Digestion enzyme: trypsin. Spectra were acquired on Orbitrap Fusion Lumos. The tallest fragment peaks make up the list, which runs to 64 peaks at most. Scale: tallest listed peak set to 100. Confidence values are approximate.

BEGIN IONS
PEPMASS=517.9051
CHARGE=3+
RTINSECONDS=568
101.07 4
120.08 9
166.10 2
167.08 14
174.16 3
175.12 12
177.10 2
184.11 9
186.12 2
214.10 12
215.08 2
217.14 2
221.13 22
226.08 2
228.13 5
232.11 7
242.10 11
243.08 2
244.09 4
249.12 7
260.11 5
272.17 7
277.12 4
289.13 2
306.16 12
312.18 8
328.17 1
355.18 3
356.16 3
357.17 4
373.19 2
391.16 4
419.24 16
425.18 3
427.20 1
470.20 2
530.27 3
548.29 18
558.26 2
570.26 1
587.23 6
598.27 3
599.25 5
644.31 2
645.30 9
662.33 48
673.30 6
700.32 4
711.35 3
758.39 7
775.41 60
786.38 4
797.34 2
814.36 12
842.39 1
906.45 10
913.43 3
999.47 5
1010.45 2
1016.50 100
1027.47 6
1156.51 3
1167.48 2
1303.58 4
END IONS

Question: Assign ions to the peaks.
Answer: imm(F) 120.08 | y1 175.12 | a2 221.13 | b2 249.12 | y2 312.18 | y3 427.20 | y4 587.23 | y5 700.32 | y6-NH3 797.34 | y6 814.36 | y7 913.43 | y8-NH3 1010.45 | y8 1027.47 | y9 1156.51 | y10 1303.58

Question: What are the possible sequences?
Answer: TFFENVNLC(+57.02)DHR
Probability correct: 0.99
Next best: none in contention

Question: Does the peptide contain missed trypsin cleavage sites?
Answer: Missed cleavages: none.